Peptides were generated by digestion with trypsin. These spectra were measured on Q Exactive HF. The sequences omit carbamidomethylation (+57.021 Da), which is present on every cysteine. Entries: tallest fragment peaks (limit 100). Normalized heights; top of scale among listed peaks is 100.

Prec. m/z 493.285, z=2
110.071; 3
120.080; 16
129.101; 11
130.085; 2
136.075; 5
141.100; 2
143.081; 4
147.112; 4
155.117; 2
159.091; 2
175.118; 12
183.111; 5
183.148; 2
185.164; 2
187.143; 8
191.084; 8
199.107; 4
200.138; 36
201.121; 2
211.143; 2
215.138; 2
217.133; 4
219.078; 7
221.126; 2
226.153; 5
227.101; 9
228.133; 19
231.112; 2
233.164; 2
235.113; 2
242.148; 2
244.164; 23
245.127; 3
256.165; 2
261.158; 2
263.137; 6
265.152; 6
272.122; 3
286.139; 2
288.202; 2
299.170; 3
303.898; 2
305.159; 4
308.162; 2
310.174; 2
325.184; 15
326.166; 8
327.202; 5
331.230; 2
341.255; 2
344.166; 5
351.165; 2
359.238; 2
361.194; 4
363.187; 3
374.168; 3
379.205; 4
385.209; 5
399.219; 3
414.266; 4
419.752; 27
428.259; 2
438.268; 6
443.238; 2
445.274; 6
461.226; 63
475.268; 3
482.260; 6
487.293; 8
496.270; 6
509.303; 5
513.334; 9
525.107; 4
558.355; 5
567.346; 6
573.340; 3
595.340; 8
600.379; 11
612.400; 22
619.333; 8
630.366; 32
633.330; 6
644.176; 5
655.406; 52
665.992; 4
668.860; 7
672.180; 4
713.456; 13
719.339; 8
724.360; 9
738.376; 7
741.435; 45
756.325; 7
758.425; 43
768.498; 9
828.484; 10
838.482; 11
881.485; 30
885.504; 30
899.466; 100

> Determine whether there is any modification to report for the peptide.
No, none.

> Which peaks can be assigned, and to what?
175.118 = y1+, 361.194 = y2+, 573.340 = y4+, 630.366 = y5+, 758.425 = y6+, 228.133 = b2+, 344.166 = y2-NH3+, 443.238 = y3-NH3+, 200.138 = a2+, 159.091 = imm W

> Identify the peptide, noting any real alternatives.
NLQGLVWR
Confidence: 95%